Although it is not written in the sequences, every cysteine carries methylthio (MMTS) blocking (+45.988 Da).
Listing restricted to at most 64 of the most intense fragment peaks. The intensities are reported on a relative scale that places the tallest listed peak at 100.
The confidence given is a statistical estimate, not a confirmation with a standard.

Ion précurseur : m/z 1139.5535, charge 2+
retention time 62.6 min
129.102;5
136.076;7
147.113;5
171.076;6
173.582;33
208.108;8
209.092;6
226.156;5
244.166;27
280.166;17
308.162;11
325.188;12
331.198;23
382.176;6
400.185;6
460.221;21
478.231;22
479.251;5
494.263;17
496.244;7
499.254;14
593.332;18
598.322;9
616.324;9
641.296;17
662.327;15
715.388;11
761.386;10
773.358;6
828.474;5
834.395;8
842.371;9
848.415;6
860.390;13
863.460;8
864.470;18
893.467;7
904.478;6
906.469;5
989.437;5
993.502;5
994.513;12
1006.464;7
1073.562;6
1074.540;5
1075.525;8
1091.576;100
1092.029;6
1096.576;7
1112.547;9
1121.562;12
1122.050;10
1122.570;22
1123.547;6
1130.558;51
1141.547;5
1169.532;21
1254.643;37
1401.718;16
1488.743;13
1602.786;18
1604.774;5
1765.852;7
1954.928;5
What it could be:
- QPVSTYNSFYPTSNVVYSPK, 0.99
PTMs: none
Matched intensity: 60%
Backbone bonds with an ion: 15 of 19
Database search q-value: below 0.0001
Source protein: Keratin-associated protein 15-1 (Krtap15-1, Q9QZU5)
Taxon: Mus musculus
Neutral mass: 2277.092 Da
Marked peaks: 129.10 y1-H2O, 136.08 imm(Y), 147.11 y1, 208.11 b2-H2O, 209.09 b2-NH3, 226.16 y2-H2O, 244.17 y2, 308.16 b3-NH3, 325.19 b3, 331.20 y3, 400.19 int PTSN, 494.26 y4, 496.24 b5-NH3, 499.25 int PTSNV, 593.33 y5, 598.32 int PTSNVV, 773.36 b7-NH3, 860.39 b8-NH3, 893.47 y8, 994.51 y9, 1006.46 b9-H2O, 1073.56 y10-H2O, 1074.54 y10-NH3, 1075.53 y19++, 1091.58 y10, 1130.56 parent-H2O++, 1169.53 b10-H2O, 1254.64 y11, 1401.72 y12, 1488.74 y13, 1602.79 y14, 1765.85 y15

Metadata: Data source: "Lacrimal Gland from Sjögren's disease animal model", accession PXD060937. The sample under study is from Mus musculus. Recorded for this sample: material: lacrimal gland; strain: BALB/c; health: healthy control; time: 38 weeks of age; extract: urea lysate, S-Trap tryptic digest. Enzyme used for proteolysis: trypsin. Instrument: Orbitrap Fusion ETD, HCD.